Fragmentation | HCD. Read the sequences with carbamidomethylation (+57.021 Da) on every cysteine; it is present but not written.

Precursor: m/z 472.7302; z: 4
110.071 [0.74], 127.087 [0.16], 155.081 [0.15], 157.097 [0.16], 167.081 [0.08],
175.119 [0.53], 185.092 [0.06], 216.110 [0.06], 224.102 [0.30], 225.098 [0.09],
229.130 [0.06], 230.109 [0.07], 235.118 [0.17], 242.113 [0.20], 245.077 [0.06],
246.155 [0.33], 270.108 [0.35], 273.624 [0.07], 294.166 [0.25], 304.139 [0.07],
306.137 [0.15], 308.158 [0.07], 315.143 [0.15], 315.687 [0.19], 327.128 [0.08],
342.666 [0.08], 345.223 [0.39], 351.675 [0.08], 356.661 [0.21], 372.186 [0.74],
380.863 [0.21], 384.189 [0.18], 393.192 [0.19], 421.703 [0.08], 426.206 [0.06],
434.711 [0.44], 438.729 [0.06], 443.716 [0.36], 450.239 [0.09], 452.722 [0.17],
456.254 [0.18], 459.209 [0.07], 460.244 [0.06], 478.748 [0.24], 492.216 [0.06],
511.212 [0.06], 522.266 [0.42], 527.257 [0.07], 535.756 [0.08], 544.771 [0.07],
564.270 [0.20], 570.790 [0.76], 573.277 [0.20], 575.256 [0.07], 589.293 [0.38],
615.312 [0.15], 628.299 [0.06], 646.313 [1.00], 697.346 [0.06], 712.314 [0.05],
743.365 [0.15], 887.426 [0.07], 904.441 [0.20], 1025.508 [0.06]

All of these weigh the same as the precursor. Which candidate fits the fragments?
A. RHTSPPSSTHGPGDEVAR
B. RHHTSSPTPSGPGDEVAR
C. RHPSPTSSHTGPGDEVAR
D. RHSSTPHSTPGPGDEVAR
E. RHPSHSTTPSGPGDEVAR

Answer: E, RHPSHSTTPSGPGDEVAR. Counting the matched b and y ions gives 10 for A, 13 for B, 10 for C, 10 for D and 16 for E.

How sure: confident, 99%
Peak labels:
y1 +R	175.119
y2 +A	246.155
y3 +V	345.223
y5 +DE	589.293
y6 +G	646.313
y7 +P	743.365
y7++	372.186
y9 +SG	887.426
b2 +RH	294.166
b5 +PSH	615.312
b5++	308.158
b6++ +S	351.675
b8 +TT	904.441
b8++	452.722
b10++ +PS	544.771
b11++ +G	573.277
y2-NH3	229.130
y4-H2O	456.254
y6-H2O	628.299
y6-NH3++	315.143
b4-H2O	460.244
b6-H2O++	342.666
b7-H2O++	393.192
b8-H2O++	443.716
b10-H2O++	535.756
b11-H2O++	564.270
int. GP-CO	127.087
int. GP	155.081
int. PS-CO	157.097
int. PS-H2O	167.081
int. PS	185.092
int. PSG-H2O	224.102
int. SH	225.098
int. HP	235.118
int. PSG	242.113
int. DE	245.077
int. PGD	270.108
int. GPGD	327.128
int. HPSH	459.209
int. PSGPGD	511.212
imm(H)	110.071